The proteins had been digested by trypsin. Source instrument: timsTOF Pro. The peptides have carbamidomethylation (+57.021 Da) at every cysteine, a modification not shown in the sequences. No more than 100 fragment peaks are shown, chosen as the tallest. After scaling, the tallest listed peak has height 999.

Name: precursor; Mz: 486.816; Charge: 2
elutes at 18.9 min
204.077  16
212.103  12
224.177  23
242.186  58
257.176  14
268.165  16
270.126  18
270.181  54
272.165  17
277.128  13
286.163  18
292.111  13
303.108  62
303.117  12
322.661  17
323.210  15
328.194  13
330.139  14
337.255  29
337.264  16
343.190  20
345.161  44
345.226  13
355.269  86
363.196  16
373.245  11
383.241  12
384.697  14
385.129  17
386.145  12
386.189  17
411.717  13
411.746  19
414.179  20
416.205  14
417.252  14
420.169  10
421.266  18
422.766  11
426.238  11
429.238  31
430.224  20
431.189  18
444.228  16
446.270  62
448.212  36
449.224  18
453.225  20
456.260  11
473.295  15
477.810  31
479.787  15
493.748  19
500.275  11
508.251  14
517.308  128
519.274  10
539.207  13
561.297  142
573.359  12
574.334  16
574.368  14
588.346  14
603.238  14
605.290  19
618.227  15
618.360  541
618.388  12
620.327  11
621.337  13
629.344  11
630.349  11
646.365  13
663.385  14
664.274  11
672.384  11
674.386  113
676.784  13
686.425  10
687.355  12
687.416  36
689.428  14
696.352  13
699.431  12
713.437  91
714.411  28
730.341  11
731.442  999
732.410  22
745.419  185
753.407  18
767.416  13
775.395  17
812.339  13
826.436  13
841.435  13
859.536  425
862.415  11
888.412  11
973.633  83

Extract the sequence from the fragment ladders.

At charge 2+, a precursor m/z of 486.816 gives a neutral mass of 971.617 Da.

Reading the y ions from the C-terminus, with water plus a proton (19.018) as the start:
y 345.226: +326.208 = residues not identified by this step
y 446.270: +101.044 = T
y 517.308: +71.038 = A
y 618.360: +101.052 = T
y 731.442: +113.082 = L/I
y 859.536: +128.094 = K
From the final y ion to the full peptide (MH+): 113.09 = L/I

Stepping through the b ions from the N-terminus, beginning from a proton (1.007):
b2 242.186: +241.179 = possibly K + L/I (order not shown)
b3 355.269: +113.083 = L/I
b 699.431: +344.162 = residues not identified by this step
Subtracting water and the last b ion from MH+: 255.18 = possibly R + V (order not shown)

The complement of y 345.226 lies 71.03 from b 699.431: A

The steps fix LKLTATA<255.18>, where a mass stands for residues that they leave open. L stands for leucine or isoleucine, which have the same mass.

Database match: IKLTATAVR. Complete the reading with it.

VR weighs 255.170, for the gap of 255.18.
The whole peptide comes to 971.613 Da, against 971.617 measured.

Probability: 99%
Fragment annotation: 731.44 y7 | 618.36 y6 | 859.54 y8 | 517.31 y5 | 713.44 y7-18 | 355.27 b3 | 446.27 y4 | 242.19 b2 | 429.24 y4-17 | 477.81 precursor-18^2+ | 714.41 y7-17 | 224.18 b2-18 | 421.27 y8-18^2+ | 337.26 b3-18 | 345.23 y3 | 328.19 y3-17 | 699.43 b7 | 500.28 y5-17